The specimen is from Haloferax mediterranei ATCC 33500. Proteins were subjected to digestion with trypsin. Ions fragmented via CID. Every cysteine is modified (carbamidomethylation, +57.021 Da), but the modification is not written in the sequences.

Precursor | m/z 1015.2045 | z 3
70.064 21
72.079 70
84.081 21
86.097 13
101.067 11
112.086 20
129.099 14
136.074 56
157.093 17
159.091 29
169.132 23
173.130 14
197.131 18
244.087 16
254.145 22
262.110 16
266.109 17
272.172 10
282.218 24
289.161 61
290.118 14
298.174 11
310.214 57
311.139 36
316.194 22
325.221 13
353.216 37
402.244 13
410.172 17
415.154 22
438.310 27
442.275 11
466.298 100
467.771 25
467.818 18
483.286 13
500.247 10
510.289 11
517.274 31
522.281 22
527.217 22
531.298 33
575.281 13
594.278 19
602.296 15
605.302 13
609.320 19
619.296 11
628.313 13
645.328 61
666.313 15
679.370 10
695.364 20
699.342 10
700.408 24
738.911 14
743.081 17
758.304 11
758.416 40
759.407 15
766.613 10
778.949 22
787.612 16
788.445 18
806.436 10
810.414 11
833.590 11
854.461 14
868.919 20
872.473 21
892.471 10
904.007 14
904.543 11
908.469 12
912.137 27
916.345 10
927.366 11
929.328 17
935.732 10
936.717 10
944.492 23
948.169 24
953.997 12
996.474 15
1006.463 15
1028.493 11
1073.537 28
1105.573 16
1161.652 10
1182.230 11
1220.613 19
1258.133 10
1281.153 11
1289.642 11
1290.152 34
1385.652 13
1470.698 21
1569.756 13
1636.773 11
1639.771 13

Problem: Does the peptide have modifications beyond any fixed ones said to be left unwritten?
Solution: No, none.

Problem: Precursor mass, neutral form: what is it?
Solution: The value is 3042.592 Da, the product of (m/z − 1.00728) and 3.

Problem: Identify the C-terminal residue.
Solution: Arginine, R.

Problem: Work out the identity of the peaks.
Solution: y2 +NR (289.161), y3 +I (402.244), y4 +D (517.274), y5 +Q (645.328), y6 +L (758.416), y7 +W (944.492), y8 +E (1073.537), y9 +F (1220.613), y11 +SY (1470.698), y12 +V (1569.756), y23^2 (1289.642), b3 +GVP (254.145), b4 +V (353.216), b5 +I (466.298), b9 (904.543), y4-NH3 (500.247), y5-NH3 (628.313), y9-NH3^2 (602.296), y23-NH3^2 (1281.153), a4 (325.221), internal-PDILA (510.289), immonium P (70.064), immonium V (72.079), immonium L/I (86.097), immonium R-NH3 (112.086), immonium Y (136.074), immonium W (159.091)

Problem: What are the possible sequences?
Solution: GVPVIPDILANAGGVTVSYFEWLQDINR - 0.99

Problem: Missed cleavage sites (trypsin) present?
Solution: It has none.